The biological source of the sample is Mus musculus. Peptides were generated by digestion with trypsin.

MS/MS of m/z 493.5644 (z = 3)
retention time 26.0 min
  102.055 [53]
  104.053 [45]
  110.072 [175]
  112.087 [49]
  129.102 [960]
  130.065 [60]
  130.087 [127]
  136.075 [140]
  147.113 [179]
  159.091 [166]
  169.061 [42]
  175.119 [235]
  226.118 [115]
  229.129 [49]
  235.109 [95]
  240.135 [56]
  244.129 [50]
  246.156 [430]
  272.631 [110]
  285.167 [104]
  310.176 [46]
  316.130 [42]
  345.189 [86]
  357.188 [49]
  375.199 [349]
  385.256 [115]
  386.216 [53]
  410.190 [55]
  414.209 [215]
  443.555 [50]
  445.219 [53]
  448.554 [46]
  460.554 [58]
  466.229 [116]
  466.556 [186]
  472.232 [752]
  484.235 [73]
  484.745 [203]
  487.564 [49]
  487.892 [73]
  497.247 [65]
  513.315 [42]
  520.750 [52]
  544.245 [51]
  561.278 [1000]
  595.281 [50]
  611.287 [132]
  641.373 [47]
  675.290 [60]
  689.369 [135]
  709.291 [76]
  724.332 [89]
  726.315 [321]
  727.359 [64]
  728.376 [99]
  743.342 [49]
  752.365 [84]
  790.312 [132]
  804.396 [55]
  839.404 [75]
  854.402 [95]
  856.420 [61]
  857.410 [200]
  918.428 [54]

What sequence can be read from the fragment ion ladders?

With a charge of 3+, the precursor at m/z 493.5644 amounts to 1477.671 Da as a neutral molecule.

y series from the C-terminal end, starting value H2O + H+ (19.018):
y1 175.119: +156.101 = R
y2 246.156: +71.037 = A
y3 375.199: +129.043 = E
y4 561.278: +186.079 = W
y5 689.369: +128.091 = K
y6 804.396: +115.027 = D
From the last y ion to the whole peptide (MH+): 674.28 = a stretch that the mass alone does not identify

We read the b series from the N-terminus, starting from a proton (1.007):
b2 285.167: +284.160 = a gap that fits Q + R (order open)
b3 414.209: +129.042 = E
b5 675.290: +261.081 = a gap that fits C(+57.02) + T, or M(+15.99) + N (order open)
b6 790.312: +115.022 = D

Sequence with mass gaps: {284.160}E{261.081}DKWEAR.

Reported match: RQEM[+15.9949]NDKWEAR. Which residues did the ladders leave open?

RQ weighs 284.160, for the gap of 284.160.
M[+15.9949]N weighs 261.078, for the gap of 261.081.
The whole peptide comes to 1477.673 Da, against 1477.671 measured.

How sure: 99%
Annotated peaks: immonium E (102.055) | immonium M (104.053) | immonium R-NH3 (112.087) | immonium W (159.091) | y1 (175.119) | y2-NH3 (229.129) | y2 (246.156) | y4-NH3++ (272.631) | b2 (285.167) | y5++ (345.189) | y3-H2O (357.188) | y3 (375.199) | a3 (386.216) | b3 (414.209) | prec-CH4SO+++ (472.232) | prec-H2O+++ (487.564) | prec-NH3+++ (487.892) | b4-CH4SO (497.247) | y4-NH3 (544.245) | y4 (561.278) | b5-CH4SO (611.287) | b5 (675.290) | y5 (689.369) | b6-CH4SO (726.315) | b6 (790.312) | y6 (804.396)